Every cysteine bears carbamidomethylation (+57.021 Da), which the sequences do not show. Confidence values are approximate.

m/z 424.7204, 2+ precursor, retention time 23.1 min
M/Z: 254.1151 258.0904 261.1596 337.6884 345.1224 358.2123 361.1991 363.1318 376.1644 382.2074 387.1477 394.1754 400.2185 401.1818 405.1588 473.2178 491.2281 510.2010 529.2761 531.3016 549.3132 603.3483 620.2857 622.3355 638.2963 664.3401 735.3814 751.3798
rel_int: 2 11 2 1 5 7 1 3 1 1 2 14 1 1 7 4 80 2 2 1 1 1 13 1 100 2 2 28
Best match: PIFPCSK [confident]
Modified residues: only the fixed ones | Formula: C39H61N9O10S | Theoretical neutral mass: 847.4262 Da | Precursor error: +0.0 ppm | Matched intensity: 91% | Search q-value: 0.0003 | Source protein: Cyclic nucleotide-binding domain protein (MXAN_6248, Q1CYZ6) | Species: Myxococcus xanthus | Order not shown by the fragments: C5-K7
Peak identities:
- PC internal, 258.0904
- IF internal, 261.1596
- PCS internal, 345.1224
- b3, 358.2123
- y3-H2O, 376.1644
- y3, 394.1754
- FPC internal, 405.1588
- y4-H2O, 473.2178
- y4, 491.2281
- y5-H2O, 620.2857
- y5, 638.2963
- y6, 751.3798

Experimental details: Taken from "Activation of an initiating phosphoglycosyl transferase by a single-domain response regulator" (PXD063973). The sample material stems from Myxococcus xanthus DK 1622. Sample details: strain: DK1622 background; material: cells. Digestion of the proteins employed trypsin. Peptides were fragmented with HCD and the spectra were recorded on Orbitrap Exploris 480.